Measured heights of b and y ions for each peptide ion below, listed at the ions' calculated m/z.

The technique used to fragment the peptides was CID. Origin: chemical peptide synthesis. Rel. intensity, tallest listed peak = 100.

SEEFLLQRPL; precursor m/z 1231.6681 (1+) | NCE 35
346.1245 1 b3
385.2558 2 y3
493.1929 5 b4
513.3143 3 y4
606.2770 9 b5
626.3984 5 y5
719.3610 10 b6
739.4825 6 y6
847.4196 5 b7
886.5509 93 y7
1003.5208 99 b8
1015.5935 100 y8
1100.5735 7 b9
1144.6361 2 y9

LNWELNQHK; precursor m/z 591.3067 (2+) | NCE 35
228.1343 17 b2
284.1717 8 y2
412.2303 5 y3
414.2136 11 b3
477.7432 100 y7²⁺
518.2540 9 b8²⁺
526.2732 61 y4
534.7647 69 y8²⁺
543.2562 18 b4
639.3573 55 y5
656.3402 5 b5
768.3999 53 y6
770.3832 4 b6
898.4418 5 b7
954.4792 66 y7
1035.5006 16 b8
1068.5221 2 y8

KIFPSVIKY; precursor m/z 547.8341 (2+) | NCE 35
182.0812 6 y1
242.1863 14 b2
310.1761 25 y2
353.7103 2 y6²⁺
389.2547 21 b3
423.2602 7 y3
427.2445 4 y7²⁺
457.2971 4 b8²⁺
486.3075 2 b4
522.3286 2 y4
609.3607 4 y5
672.4079 28 b6
706.4134 50 y6
785.4920 100 b7
853.4818 72 y7
913.5870 22 b8
966.5659 46 y8

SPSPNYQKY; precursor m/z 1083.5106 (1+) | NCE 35
438.2347 3 y3
483.2198 4 b5
601.2980 10 y4
646.2831 20 b6
715.3409 4 y5
774.3417 29 b7
812.3937 100 y6
899.4258 53 y7
902.4366 62 b8
996.4785 5 y8

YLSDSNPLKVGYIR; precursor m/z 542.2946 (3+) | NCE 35
277.1547 10 b2
508.2878 4 y4
573.8351 3 y10²⁺
607.3562 1 y5
631.3486 3 y11²⁺
674.8646 100 y12²⁺
731.4066 5 y13²⁺

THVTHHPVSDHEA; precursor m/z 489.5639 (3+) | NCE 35
219.0975 2 y2
239.1139 24 b2
338.1823 15 b3
356.1565 5 y3
357.1775 39 b6²⁺
377.6719 49 y7²⁺
439.2299 2 b4
446.2014 16 y8²⁺
455.2381 9 b8²⁺
471.1834 4 y4
514.7308 5 y9²⁺
556.2676 11 b10²⁺
558.2155 19 y5
565.2547 27 y10²⁺
576.2889 16 b5
614.7889 100 y11²⁺
624.7971 33 b11²⁺
657.2839 2 y6
683.3184 1 y12²⁺
713.3478 26 b6
754.3366 41 y7
891.3955 5 y8
1111.5280 2 b10

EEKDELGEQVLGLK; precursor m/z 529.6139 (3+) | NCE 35
159.1128 2 y3²⁺
251.6108 3 b4²⁺
259.0925 3 b2
260.1969 8 y2
265.1891 6 y5²⁺
316.1321 3 b5²⁺
317.2183 92 y3
329.2183 19 y6²⁺
372.6742 5 b6²⁺
387.1874 3 b3
393.7396 21 y7²⁺
401.1849 6 b7²⁺
422.2504 66 y8²⁺
430.3024 75 y4
465.7062 17 b8²⁺
478.7924 8 y9²⁺
502.2144 15 b4
543.3137 4 y10²⁺
579.2697 14 b10²⁺
600.8271 4 y11²⁺
631.2570 4 b5
635.8117 13 b11²⁺
657.4294 100 y6
664.8746 18 y12²⁺
720.8644 19 b13²⁺
729.3959 6 y13²⁺
744.3410 10 b6
786.4720 19 y7
801.3625 4 b7
843.4935 43 y8
930.4051 5 b8

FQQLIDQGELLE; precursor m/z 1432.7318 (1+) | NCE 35
517.2769 4 b4
630.3610 24 b5
688.3512 16 y6
745.3879 12 b6
803.3781 32 y7
873.4465 32 b7
916.4622 20 y8
930.4680 28 b8
1029.5463 20 y9
1059.5105 40 b9
1157.6049 44 y10
1172.5946 100 b10
1285.6635 92 y11

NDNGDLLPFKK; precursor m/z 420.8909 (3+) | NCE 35
147.1128 2 y1
211.6417 5 y3²⁺
230.0771 26 b2
260.1681 50 y4²⁺
316.7101 20 y5²⁺
344.1201 2 b3
373.2522 36 y6²⁺
401.1415 8 b4
430.7657 3 y7²⁺
459.2764 24 y8²⁺
516.1685 100 b5
519.3289 76 y4
557.7800 3 b10²⁺
573.8113 79 y10²⁺
629.2526 26 b6
632.4130 2 y5
742.3366 5 b7
745.4971 2 y6

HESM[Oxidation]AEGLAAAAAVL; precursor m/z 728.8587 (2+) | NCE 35
507.2215 1 b10²⁺
515.3188 1 y6
542.7401 5 b11²⁺
578.2586 21 b12²⁺
586.3559 1 y7
613.7772 60 b13²⁺
663.3113 100 b14²⁺
701.2559 4 b6
871.3615 3 b8
942.3986 2 b9
1013.4357 3 b10
1084.4728 3 b11
1155.5099 3 b12
1226.5470 3 b13

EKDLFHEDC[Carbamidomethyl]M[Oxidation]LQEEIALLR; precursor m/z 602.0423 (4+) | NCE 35
175.1190 2 y1
201.1472 1 y3²⁺
236.6657 1 y4²⁺
243.6316 2 b4²⁺
258.1448 2 b2
288.2030 22 y2
293.2078 6 y5²⁺
357.7291 3 y6²⁺
373.1718 2 b3
401.2871 41 y3
422.2504 5 y7²⁺
441.1778 6 b10³⁺
472.3242 89 y4
478.8725 16 b11³⁺
486.2558 5 b4
507.7300 2 b8²⁺
521.5587 43 b12³⁺
542.8217 3 y9²⁺
564.5729 54 b13³⁺
585.4083 45 y5
587.7453 7 b9²⁺
591.6151 1 y14³⁺
607.5870 18 b14³⁺
616.3394 1 y10²⁺
633.3243 2 b5
645.2817 44 b15³⁺
661.2630 39 b10²⁺
668.9608 48 b16³⁺
696.3547 2 y11²⁺
706.6555 30 b17³⁺
714.4509 20 y6
716.6749 13 y17³⁺
717.8051 35 b11²⁺
744.3502 15 b18³⁺
753.8682 1 y12²⁺
759.3732 1 y18³⁺
770.3832 3 b6
781.8344 49 b12²⁺
843.4935 29 y7
846.3557 32 b13²⁺
910.8770 100 b14²⁺
967.4189 12 b15²⁺
971.5520 4 y8
1002.9375 14 b16²⁺
1059.4795 4 b17²⁺

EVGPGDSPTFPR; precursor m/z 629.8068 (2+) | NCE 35
272.1717 32 y2
419.2401 7 y3
487.2405 38 y9²⁺
515.7513 100 y10²⁺
520.2878 2 y4
555.2409 3 b6
565.2855 2 y11²⁺
617.3406 27 y5
642.2729 1 b7
704.3726 30 y6
819.3995 7 y7
876.4210 3 y8
973.4738 5 y9
987.4418 5 b10
1030.4952 7 y10